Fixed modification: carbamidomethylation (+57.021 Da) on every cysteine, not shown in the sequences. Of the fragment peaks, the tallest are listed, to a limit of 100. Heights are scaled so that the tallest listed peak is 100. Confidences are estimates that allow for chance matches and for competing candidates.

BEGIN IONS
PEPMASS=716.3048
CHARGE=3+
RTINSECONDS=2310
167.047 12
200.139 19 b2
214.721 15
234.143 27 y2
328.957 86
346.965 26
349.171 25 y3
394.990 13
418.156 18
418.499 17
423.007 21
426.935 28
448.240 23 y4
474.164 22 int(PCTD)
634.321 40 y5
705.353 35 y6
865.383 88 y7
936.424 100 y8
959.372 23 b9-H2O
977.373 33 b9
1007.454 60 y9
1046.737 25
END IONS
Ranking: {"AKPCTDCGSYAACAWVDSK": 0.99}
PTMs: only the fixed ones
Chemical formula: C89H135N25O31S3
Intensity explained: 65%
Cleavages seen: 10 of 18
Neutral mass: 2145.893 Da
Order taken from the database: A1-K2, P3-S9, S18-K19

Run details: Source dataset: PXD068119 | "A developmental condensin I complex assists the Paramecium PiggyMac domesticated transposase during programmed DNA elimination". The analysed material came from Paramecium tetraurelia. Digestion: trypsin. Measured on timsTOF Pro 2.